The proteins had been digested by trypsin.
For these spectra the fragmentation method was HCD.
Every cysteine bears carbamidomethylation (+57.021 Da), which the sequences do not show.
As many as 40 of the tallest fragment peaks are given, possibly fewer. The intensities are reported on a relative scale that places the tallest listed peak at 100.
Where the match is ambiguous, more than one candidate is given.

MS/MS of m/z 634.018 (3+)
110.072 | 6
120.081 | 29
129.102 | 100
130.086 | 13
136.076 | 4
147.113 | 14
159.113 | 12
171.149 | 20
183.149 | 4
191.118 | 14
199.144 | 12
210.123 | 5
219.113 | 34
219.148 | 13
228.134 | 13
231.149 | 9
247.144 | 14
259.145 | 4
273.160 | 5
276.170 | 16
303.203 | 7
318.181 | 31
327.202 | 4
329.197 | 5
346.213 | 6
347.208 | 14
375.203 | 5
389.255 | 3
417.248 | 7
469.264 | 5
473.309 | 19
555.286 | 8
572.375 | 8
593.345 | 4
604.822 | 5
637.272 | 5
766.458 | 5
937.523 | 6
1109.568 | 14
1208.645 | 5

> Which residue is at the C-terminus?
Lysine, K.

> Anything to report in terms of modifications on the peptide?
None.

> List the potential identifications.
FKAFVVVGDGNGHVGLGVK (almost certain, 99%)

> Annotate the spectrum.
129.102 [y1-H2O] | 318.181 [int(AFV)] | 120.081 [immonium F] | 473.309 [y5] | 276.170 [b2] | 347.208 [b3] | 147.113 [y1] | 1109.568 [y12] | 228.134 [int(GLG)] | 130.086 [y1-NH3] | 572.375 [y6] | 555.286 [y12++] | 303.203 [y3] | 417.248 [int(AFVV)] | 346.213 [int(FVV)] | 110.072 [immonium H] | 937.523 [y10] | 329.197 [b3-H2O] | 604.822 [y13++] | 469.264 [y10++] | 1208.645 [y13] | 766.458 [y8] | 259.145 [b2-NH3] | 593.345 [b5] | 327.202 [int(VGLG)]